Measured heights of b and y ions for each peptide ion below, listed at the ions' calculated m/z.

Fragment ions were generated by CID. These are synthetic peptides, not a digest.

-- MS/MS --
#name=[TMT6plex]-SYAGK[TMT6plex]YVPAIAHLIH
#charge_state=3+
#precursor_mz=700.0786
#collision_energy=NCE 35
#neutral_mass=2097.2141
mass/charge | relative abundance | Annotation
:--- | :--- | :---
269.161 | 6 | y_2
382.245 | 2 | y_3
483.295 | 2 | b_5^2
519.304 | 2 | y_4
551.303 | 2 | b_3
564.826 | 8 | b_6^2
567.327 | 1 | y_10^2
590.341 | 2 | y_5
614.361 | 54 | b_7^2
662.887 | 5 | b_8^2
754.948 | 24 | b_10^2
774.462 | 2 | y_7
790.466 | 100 | b_11^2
858.995 | 45 | b_12^2
871.515 | 8 | y_8
891.517 | 1 | y_14^2
915.538 | 48 | b_13^2
970.583 | 5 | y_9
972.080 | 37 | b_14^2
1227.714 | 3 | b_7

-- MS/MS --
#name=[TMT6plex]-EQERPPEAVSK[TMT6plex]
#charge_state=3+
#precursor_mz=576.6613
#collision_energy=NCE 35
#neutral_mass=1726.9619
mass/charge | relative abundance | Annotation
:--- | :--- | :---
188.642 | 2 | y_1^2
359.213 | 20 | b_1
376.276 | 16 | y_1
386.711 | 52 | b_4^2
430.258 | 10 | y_6^2
435.238 | 2 | b_5^2
463.308 | 64 | y_2
478.784 | 78 | y_7^2
483.764 | 4 | b_6^2
487.271 | 16 | b_2
548.285 | 52 | b_7^2
556.835 | 46 | y_8^2
562.376 | 40 | y_3
583.804 | 12 | b_8^2
616.314 | 34 | b_3
621.356 | 8 | y_9^2
633.413 | 100 | y_4
676.854 | 18 | b_10^2
685.385 | 70 | y_10^2
762.456 | 10 | y_5
772.415 | 24 | b_4
859.509 | 12 | y_6
956.561 | 42 | y_7
1095.563 | 2 | b_7
1265.669 | 2 | b_9

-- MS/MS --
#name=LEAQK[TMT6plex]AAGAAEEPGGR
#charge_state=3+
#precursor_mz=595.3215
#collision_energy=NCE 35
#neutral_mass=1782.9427
mass/charge | relative abundance | Annotation
:--- | :--- | :---
243.134 | 6 | b_2
289.162 | 1 | y_3
314.171 | 6 | b_3
358.172 | 3 | y_7^2
386.215 | 37 | y_4
393.691 | 3 | y_8^2
400.247 | 18 | b_5^2
422.201 | 8 | y_9^2
435.766 | 34 | b_6^2
442.230 | 4 | b_4
457.720 | 7 | y_10^2
471.285 | 100 | b_7^2
493.239 | 2 | y_11^2
499.795 | 35 | b_8^2
515.257 | 39 | y_5
535.314 | 76 | b_9^2
570.832 | 73 | b_10^2
635.354 | 27 | b_11^2
644.300 | 44 | y_6
671.867 | 11 | y_12^2
699.875 | 25 | b_12^2
715.337 | 48 | y_7
735.897 | 6 | y_13^2
748.401 | 2 | b_13^2
771.415 | 20 | y_14^2
786.374 | 20 | y_8
799.488 | 2 | b_5
843.396 | 96 | y_9
870.525 | 2 | b_6
914.433 | 28 | y_10
941.562 | 2 | b_7
985.470 | 11 | y_11

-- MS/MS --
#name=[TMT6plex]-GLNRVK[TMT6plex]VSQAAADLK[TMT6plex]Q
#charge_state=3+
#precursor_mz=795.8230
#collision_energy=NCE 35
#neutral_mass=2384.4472
mass/charge | relative abundance | Annotation
:--- | :--- | :---
400.276 | 1 | b_2
504.334 | 8 | y_2
514.319 | 2 | b_3
563.877 | 7 | b_6^2
613.411 | 8 | b_7^2
617.418 | 58 | y_3
656.927 | 5 | b_8^2
670.420 | 3 | b_4
720.956 | 21 | b_9^2
732.445 | 17 | y_4
756.475 | 22 | b_10^2
769.488 | 3 | b_5
803.482 | 9 | y_5
808.990 | 3 | y_11^2
827.512 | 13 | b_12^2
858.525 | 4 | y_12^2
874.520 | 12 | y_6
885.025 | 100 | b_13^2
936.575 | 2 | y_13^2
941.567 | 10 | b_14^2
945.557 | 10 | y_7
993.597 | 2 | y_14^2
1050.139 | 3 | y_15^2
1073.615 | 2 | y_8
1120.196 | 2 | b_15^2
1126.746 | 1 | b_6
1160.647 | 6 | y_9
1225.814 | 2 | b_7
1259.716 | 2 | y_10
1440.905 | 1 | b_9
1769.043 | 2 | b_13

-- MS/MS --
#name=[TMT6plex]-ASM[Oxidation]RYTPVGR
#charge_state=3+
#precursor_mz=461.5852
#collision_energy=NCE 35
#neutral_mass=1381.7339
mass/charge | relative abundance | Annotation
:--- | :--- | :---
346.690 | 50 | y_6^2
428.262 | 100 | y_4
576.308 | 50 | b_8^2
604.818 | 50 | b_9^2

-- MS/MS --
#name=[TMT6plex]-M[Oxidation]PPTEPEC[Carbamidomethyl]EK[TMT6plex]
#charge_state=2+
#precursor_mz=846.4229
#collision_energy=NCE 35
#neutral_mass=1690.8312
mass/charge | relative abundance | Annotation
:--- | :--- | :---
376.276 | 12 | y_1
377.206 | 32 | b_1
446.226 | 3 | y_5^2
474.258 | 1 | b_2
505.318 | 3 | y_2
609.797 | 5 | y_8^2
665.349 | 15 | y_3
672.359 | 2 | b_4
794.392 | 1 | y_4
801.401 | 16 | b_5
891.444 | 64 | y_5
1020.487 | 6 | y_6
1027.497 | 4 | b_7
1121.535 | 6 | y_7
1218.587 | 9 | y_8
1315.640 | 100 | y_9
1316.570 | 54 | b_9

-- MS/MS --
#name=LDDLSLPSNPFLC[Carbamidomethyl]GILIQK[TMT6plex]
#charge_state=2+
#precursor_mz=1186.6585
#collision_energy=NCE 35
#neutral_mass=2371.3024
mass/charge | relative abundance | Annotation
:--- | :--- | :---
344.145 | 1 | b_3
376.276 | 11 | y_1
457.229 | 1 | b_4
504.334 | 19 | y_2
544.261 | 4 | b_5
617.418 | 15 | y_3
657.345 | 12 | b_6
660.899 | 1 | y_9^2
709.426 | 7 | y_10^2
730.502 | 27 | y_4
754.398 | 2 | b_7
766.447 | 3 | y_11^2
809.963 | 1 | y_12^2
841.430 | 2 | b_8
843.586 | 6 | y_5
858.489 | 84 | y_13^2
900.608 | 24 | y_6
915.031 | 15 | y_14^2
955.473 | 8 | b_9
958.547 | 11 | y_15^2
1015.089 | 4 | y_16^2
1052.526 | 2 | b_10
1060.639 | 27 | y_7
1072.603 | 4 | y_17^2
1130.116 | 4 | y_18^2
1173.723 | 8 | y_8
1199.594 | 1 | b_11
1312.678 | 5 | b_12
1320.791 | 4 | y_9
1417.844 | 64 | y_10
1472.709 | 3 | b_13
1529.730 | 1 | b_14
1531.887 | 8 | y_11
1618.919 | 3 | y_12
1642.815 | 4 | b_15
1715.972 | 100 | y_13
1755.899 | 3 | b_16
1829.056 | 2 | y_14
1868.983 | 4 | b_17
1916.088 | 1 | y_15
1997.041 | 4 | b_18

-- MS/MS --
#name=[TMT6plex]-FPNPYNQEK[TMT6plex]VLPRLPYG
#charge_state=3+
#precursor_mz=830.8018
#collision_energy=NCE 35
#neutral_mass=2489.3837
mass/charge | relative abundance | Annotation
:--- | :--- | :---
336.155 | 2 | y_3
377.239 | 16 | b_1
449.239 | 1 | y_4
588.334 | 12 | b_3
605.341 | 2 | y_5
636.406 | 14 | y_9^2
685.387 | 3 | b_4
700.927 | 8 | y_10^2
702.393 | 23 | y_6
764.956 | 5 | y_11^2
788.930 | 9 | b_9^2
815.477 | 9 | y_7
838.464 | 12 | b_10^2
848.450 | 2 | b_5
895.006 | 28 | b_11^2
903.509 | 3 | y_13^2
914.546 | 7 | y_8
943.532 | 7 | b_12^2
952.036 | 32 | y_14^2
962.493 | 3 | b_6
1009.057 | 3 | y_15^2
1021.583 | 3 | b_13^2
1057.583 | 100 | y_16^2
1078.125 | 1 | b_14^2
1090.552 | 2 | b_7
1219.594 | 4 | b_8
1271.804 | 4 | y_9
1400.846 | 2 | y_10
1642.948 | 2 | y_12

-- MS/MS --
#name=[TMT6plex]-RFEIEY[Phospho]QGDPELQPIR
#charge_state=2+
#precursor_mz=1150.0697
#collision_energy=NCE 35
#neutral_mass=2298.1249
mass/charge | relative abundance | Annotation
:--- | :--- | :---
386.271 | 1 | b_1
626.398 | 7 | y_5
662.382 | 2 | b_3
775.466 | 1 | b_4
852.494 | 100 | y_7
904.509 | 4 | b_5
1024.542 | 1 | y_9
1063.014 | 1 | b_15^2
1275.597 | 1 | b_7
1395.630 | 2 | y_11
1447.646 | 81 | b_9
1637.757 | 1 | y_13
1673.741 | 1 | b_11
1786.825 | 1 | b_12
1914.884 | 2 | b_13